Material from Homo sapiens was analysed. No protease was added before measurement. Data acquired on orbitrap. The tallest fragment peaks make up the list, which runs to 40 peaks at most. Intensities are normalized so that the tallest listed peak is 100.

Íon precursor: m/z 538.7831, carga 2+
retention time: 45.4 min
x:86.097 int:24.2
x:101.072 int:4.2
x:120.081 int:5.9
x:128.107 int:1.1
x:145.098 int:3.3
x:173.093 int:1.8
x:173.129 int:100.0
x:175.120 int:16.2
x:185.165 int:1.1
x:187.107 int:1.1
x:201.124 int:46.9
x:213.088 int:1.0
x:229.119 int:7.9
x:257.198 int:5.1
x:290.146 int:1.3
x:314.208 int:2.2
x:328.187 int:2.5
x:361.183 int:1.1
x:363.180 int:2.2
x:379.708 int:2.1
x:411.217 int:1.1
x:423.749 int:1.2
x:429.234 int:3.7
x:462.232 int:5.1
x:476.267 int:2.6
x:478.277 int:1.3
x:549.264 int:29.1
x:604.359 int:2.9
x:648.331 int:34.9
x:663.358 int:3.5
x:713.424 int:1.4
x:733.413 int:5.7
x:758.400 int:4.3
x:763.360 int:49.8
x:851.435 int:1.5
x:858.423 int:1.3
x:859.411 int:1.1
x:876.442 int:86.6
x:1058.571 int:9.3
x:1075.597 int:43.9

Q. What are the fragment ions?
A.
y1: 175.120
y2: 290.146
y3: 361.183
y4: 462.232
y5: 549.264
y6: 648.331
y7: 763.360
y8: 876.442
b2: 201.124
b3: 314.208
b4: 429.234
y8-NH3: 859.411
a2: 173.129
int(TA-CO): 145.098
int(TA): 173.093
int(VS): 187.107
int(ID): 229.119
int(VID): 328.187
imm L/I: 86.097

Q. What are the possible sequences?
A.
#1 TVIDVSTADR (0.99)

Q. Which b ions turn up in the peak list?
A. b2, b3 and b4.